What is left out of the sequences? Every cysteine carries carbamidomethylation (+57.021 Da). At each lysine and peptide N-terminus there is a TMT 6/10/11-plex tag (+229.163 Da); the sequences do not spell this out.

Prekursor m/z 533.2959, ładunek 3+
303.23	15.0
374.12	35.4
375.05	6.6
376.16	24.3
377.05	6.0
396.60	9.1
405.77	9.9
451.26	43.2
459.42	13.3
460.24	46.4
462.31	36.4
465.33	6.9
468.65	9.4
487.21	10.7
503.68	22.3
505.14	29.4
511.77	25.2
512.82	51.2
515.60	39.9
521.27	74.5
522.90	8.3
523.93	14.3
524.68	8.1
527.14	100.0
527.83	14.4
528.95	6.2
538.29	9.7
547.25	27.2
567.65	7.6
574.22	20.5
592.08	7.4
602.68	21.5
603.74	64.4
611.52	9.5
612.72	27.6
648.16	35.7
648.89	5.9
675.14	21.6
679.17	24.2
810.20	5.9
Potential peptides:
1. STAYSALTSIAQR - 99%
PTMs: only the fixed ones; Molecular formula: C66[13C]4H117N18[15N]O23; Mass error: -1.0 ppm; Matched intensity: 47%; Source protein: Cytosolic Fe-S cluster assembly factor NUBP2 (Nubp2, Q9R061)
Labelled peaks: 303.23 y2, 374.12 y3, 375.05 y3 iso1, 396.60 b6-H2O^2, 405.77 b6^2, 462.31 b7^2, 487.21 y4, 503.68 b8-H2O^2, 512.82 b8^2, 527.14 parent-H2O^3, 574.22 y5, 603.74 b10-H2O^2, 612.72 b10^2, 648.16 b11^2, 810.20 b6

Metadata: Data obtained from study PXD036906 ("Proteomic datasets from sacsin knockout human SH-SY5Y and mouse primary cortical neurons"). The specimen is from Mus musculus. enzyme=trypsin. Precursor fragmentation: CID. Fragments were measured at unit resolution, so match them within 0.5 m/z.